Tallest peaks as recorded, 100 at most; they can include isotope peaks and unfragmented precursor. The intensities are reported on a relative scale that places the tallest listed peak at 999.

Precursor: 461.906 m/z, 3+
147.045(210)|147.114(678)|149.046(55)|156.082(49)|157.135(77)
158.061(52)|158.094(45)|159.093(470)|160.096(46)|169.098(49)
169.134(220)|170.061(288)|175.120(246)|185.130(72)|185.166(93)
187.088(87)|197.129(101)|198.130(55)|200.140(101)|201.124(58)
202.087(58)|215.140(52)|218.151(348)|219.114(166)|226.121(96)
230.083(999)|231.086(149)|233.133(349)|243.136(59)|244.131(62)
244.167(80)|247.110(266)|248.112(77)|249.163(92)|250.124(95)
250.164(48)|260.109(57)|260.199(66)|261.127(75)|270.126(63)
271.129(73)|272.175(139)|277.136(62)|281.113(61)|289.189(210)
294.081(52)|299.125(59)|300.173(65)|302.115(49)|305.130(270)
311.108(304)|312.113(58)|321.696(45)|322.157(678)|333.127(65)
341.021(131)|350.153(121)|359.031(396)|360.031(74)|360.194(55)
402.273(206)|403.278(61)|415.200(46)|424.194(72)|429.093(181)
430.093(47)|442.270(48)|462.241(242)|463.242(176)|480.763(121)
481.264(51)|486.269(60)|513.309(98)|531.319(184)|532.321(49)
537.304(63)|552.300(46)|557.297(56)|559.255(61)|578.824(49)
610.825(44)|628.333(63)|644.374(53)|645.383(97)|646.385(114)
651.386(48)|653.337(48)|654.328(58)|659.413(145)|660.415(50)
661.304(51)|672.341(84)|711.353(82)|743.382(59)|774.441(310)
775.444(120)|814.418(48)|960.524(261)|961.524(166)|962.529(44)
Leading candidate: YM(ox)IWDKELAAK
How sure: 99%
Not ruled out: none found
PTMs: oxidation on M2 | Formula: C64H98N14O18S | Monoisotopic mass: 1382.6904 Da | Bonds covered: 10 of 10 | Observed mass: 1382.696 Da
Peak assignments: 147.114 y1, 218.151 y2, 289.189 y3, 402.273 y4, 531.319 y5, 659.413 y6, 774.441 y7, 960.524 y8, 480.763 y8++, 537.304 y9++, 610.825 y10++, 311.108 b2, 424.194 b3, 200.140 y2-H2O, 201.124 y2-NH3, 513.309 y5-H2O, 321.696 y6-NH3++, 578.824 y10-CH4SO++, 247.110 b2-CH4SO, 360.194 b3-CH4SO, 661.304 b5-CH4SO, 415.200 internal IWD, 442.270 internal KELA, 559.255 internal WDKE, 159.093 imm W, 160.096 imm W iso1, 248.112 b2-CH4SO iso1, 312.113 b2 iso1, 403.278 y4 iso1, 481.264 y8++ iso1, 532.321 y5 iso1, 660.415 y6 iso1, 775.444 y7 iso1, 961.524 y8 iso1, 962.529 y8 iso2

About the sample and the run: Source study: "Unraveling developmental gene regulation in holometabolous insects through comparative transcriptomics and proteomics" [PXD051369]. The sample was prepared from Bombyx mori. The sample: material: whole animal; time: egg, freshly laid (white); stage: egg. Proteolysis was carried out with trypsin. MS2 spectra: HCD, acquired on Orbitrap Exploris 480.